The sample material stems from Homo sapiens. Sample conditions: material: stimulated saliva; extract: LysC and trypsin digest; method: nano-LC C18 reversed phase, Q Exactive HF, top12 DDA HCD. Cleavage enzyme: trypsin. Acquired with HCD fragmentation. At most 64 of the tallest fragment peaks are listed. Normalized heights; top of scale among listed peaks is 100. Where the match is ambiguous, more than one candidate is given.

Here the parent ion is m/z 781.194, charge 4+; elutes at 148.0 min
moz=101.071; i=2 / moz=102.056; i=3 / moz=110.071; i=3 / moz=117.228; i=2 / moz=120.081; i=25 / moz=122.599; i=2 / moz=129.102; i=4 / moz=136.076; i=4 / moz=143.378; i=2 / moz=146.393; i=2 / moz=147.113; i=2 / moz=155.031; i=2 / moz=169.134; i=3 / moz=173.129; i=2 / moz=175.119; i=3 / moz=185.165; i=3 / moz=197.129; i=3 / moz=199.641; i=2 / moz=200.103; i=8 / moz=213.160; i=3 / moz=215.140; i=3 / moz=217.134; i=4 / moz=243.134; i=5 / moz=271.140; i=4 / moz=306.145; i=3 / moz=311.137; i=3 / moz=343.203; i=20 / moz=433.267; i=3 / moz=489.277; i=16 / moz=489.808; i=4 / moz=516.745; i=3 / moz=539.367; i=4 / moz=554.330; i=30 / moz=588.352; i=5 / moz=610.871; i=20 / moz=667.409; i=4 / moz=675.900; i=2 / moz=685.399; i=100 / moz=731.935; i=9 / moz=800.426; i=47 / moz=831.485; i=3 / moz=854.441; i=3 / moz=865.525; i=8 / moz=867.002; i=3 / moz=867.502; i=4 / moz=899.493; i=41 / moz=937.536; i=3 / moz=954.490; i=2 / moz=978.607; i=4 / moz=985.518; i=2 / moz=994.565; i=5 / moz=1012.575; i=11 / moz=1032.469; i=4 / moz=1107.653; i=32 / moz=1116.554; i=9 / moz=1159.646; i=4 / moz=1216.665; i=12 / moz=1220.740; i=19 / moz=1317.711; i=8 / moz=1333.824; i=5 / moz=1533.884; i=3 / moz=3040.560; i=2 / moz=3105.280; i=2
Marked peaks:
y1	175.119
y4	489.277
y5	588.352
y6	685.399
y6 2+	343.203
y7	800.426
y8	899.493
y9	1012.575
y10	1159.646
y11	1216.665
y12	1317.711
b5	539.367
b9	865.525
b9 2+	433.267
b10	978.607
b10 2+	489.808
b11	1107.653
b11 2+	554.330
b12	1220.740
b12 2+	610.871
b13	1333.824
b13 2+	667.409
b14 2+	731.935
b15	1533.884
b16 2+	831.485
b17 2+	867.002
y9-H2O	994.565
internal PV-CO	169.134
internal LV-CO	185.165
internal PV	197.129
internal AQ	200.103
internal LV	213.160
internal LE-CO	215.140
internal LE	243.134
internal AQA	271.140
internal TGF	306.145
imm. Q	101.071
imm. E	102.056
imm. F	120.081
b17 2+ 13C	867.502
Candidate peptides:
1. IGLVRPGTALELLEAQAATGFIVDPVSNLR with an M+1 precursor (90%)
Mods: none; Calculated mass: 3119.7343 Da; Intensity explained: 88%; Bonds covered: 20 of 29; Order taken from the database: I1-R5, P6-A9, S27-L29